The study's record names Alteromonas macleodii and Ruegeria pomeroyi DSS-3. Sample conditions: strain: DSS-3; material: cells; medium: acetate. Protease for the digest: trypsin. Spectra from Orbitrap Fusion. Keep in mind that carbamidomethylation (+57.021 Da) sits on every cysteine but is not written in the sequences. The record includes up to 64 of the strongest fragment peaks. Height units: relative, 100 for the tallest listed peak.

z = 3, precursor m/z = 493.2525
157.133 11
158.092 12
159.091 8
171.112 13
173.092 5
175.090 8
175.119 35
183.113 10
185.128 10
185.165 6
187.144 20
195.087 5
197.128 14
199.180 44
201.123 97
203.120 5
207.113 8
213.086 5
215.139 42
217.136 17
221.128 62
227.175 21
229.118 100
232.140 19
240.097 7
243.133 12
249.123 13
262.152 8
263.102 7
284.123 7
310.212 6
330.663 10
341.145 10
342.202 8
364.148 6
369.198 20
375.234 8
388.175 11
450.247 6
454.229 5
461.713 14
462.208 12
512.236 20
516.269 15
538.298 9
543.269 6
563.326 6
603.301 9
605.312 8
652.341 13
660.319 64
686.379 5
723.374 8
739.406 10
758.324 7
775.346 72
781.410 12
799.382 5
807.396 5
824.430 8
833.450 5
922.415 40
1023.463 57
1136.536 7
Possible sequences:
* VEIITFDGSFHGR, firm
Theoretical neutral mass: 1476.7361 Da; Error: -0.3 ppm; Explained intensity: 76%; Backbone bonds with an ion: 11 of 12; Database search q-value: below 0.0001; Source protein: Acetylornithine aminotransferase (argD, Q5LUU0); Location: 120-132; Organism: Ruegeria pomeroyi; Measured neutral mass: 1476.736 Da; Order not fixed by the main ion series: V1-E2
Fragment annotation:
157.133 11 none
158.092 12 y1-NH3
159.091 8 none
171.112 13 none
173.092 5 none
175.090 8 none
175.119 35 y1
183.113 10 none
185.128 10 none
185.165 6 none
187.144 20 int. IT-CO
195.087 5 int. HG
197.128 14 int. IT-H2O
199.180 44 int. II-CO
201.123 97 a2
203.120 5 none
207.113 8 none
213.086 5 none
215.139 42 int. IT
217.136 17 none
221.128 62 int. TF-CO
227.175 21 int. II
229.118 100 b2
232.140 19 y2
240.097 7 none
243.133 12 int. EI
249.123 13 int. TF
262.152 8 none
263.102 7 int. FD
284.123 7 none
310.212 6 none
330.663 10 y6++
341.145 10 none
342.202 8 b3
364.148 6 int. TFD
369.198 20 y3
375.234 8 none
388.175 11 y7++
450.247 6 none
454.229 5 none
461.713 14 y8++
462.208 12 none
512.236 20 y9++
516.269 15 y4
538.298 9 none
543.269 6 none
563.326 6 none
603.301 9 y5
605.312 8 none
652.341 13 none
660.319 64 y6
686.379 5 none
723.374 8 none
739.406 10 none
758.324 7 y7-NH3
775.346 72 y7
781.410 12 none
799.382 5 none
807.396 5 none
824.430 8 none
833.450 5 none
922.415 40 y8
1023.463 57 y9
1136.536 7 y10